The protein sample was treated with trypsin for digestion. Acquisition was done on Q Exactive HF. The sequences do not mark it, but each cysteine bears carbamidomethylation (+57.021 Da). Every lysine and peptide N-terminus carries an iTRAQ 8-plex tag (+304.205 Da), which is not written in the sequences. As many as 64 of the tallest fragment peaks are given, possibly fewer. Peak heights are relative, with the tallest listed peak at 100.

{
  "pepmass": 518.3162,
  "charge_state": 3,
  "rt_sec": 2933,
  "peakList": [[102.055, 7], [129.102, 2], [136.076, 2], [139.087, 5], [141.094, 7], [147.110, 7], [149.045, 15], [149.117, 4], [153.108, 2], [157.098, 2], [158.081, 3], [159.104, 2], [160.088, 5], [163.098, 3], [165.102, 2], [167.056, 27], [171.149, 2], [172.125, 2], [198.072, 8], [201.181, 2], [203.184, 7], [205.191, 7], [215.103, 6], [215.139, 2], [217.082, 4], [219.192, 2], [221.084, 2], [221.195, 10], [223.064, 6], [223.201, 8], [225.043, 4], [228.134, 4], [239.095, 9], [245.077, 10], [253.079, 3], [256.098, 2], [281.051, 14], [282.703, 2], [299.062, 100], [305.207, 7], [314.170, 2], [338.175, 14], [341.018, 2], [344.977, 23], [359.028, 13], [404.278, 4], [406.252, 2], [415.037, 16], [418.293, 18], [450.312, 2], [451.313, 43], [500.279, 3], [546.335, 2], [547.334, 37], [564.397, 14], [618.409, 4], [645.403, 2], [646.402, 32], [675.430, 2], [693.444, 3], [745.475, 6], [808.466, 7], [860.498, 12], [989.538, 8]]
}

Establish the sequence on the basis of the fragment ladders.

The neutral mass calculated from the precursor m/z 518.3162 and charge 3+ is 1551.927 Da.

The y series goes from the C-terminus, and its starting value is water plus a proton (19.018):
y1 451.313: +432.295 = K(+304.21)
y2 564.397: +113.084 = L/I
y3 693.444: +129.047 = E
y4 808.466: +115.022 = D
Spacing between the final y ion and MH+: 744.47 = an open gap

The b series is read from the N-terminus and starts from a proton (1.007):
b1 418.293: +417.286 = L/I with the terminal +304.21
b2 547.334: +129.041 = E
b3 646.402: +99.068 = V
b4 745.475: +99.073 = V
b5 860.498: +115.023 = D
b6 989.538: +129.040 = E
How far from the last b ion to MH+ minus water? 545.39 = a gap (could be K(+304.21) + L/I, in either order)

The peptide assignment is LEVVDELK, for which the calculated mass is 1551.933 Da. The mass differences alone cannot distinguish L from I.

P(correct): 0.99
Peaks accounted for: 102.055 imm E, 282.703 y2²⁺, 314.170 internal-VVD, 418.293 b1, 451.313 y1, 547.334 b2, 564.397 y2, 618.409 a3, 646.402 b3, 675.430 y3-H2O, 693.444 y3, 745.475 b4, 808.466 y4, 860.498 b5, 989.538 b6